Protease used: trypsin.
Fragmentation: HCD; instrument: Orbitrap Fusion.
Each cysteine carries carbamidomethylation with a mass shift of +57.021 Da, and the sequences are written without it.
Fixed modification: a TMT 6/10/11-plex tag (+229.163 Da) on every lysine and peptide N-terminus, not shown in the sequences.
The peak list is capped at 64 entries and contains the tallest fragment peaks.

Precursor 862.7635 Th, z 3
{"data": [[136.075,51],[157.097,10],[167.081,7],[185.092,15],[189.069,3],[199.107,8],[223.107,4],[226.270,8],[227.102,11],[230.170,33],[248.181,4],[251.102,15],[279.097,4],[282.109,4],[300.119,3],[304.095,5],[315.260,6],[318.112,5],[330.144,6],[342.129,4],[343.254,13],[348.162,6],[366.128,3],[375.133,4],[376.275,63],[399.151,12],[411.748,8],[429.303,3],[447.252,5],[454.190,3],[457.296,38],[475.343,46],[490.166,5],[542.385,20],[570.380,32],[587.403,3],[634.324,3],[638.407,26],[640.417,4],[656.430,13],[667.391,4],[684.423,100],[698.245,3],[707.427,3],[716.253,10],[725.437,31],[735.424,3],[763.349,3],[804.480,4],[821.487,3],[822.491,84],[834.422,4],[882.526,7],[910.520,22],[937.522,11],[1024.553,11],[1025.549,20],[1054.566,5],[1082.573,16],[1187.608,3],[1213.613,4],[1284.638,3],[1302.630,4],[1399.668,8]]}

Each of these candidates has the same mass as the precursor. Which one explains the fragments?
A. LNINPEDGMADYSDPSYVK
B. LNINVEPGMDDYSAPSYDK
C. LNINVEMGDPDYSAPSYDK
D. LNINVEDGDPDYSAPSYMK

A
Series b and y, matched ions: 20 for A, 5 for B, 5 for C and 5 for D.

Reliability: 99%
Peak assignments:
y1+: 376.275
y2+: 475.343
y3+: 638.407
y4+: 725.437
y5+: 822.491
y5++: 411.748
y6+: 937.522
y7+: 1024.553
y8+: 1187.608
y9+: 1302.630
b1+: 343.254
b2+: 457.296
b3+: 570.380
b4+: 684.423
b6+: 910.520
b7+: 1025.549
b8+: 1082.573
b9+: 1213.613
b10+: 1284.638
b11+: 1399.668
y4-H2O+: 707.427
y5-H2O+: 804.480
b4-NH3+: 667.391
a1+: 315.260
a2+: 429.303
a3+: 542.385
a4+: 656.430
a6+: 882.526
a8+: 1054.566
int(PS-CO): 157.097
int(PS-H2O): 167.081
int(PS): 185.092
int(GM): 189.069
int(PE-CO): 199.107
int(YS-CO): 223.107
int(PE): 227.102
int(YS): 251.102
int(DY): 279.097
int(SDP-H2O): 282.109
int(SDP): 300.119
int(DGM): 304.095
int(MAD): 318.112
int(PED): 342.129
int(DYS): 366.128
int(DGMA): 375.133
int(PEDG): 399.151
imm. Y: 136.075
cleaved tag: 230.170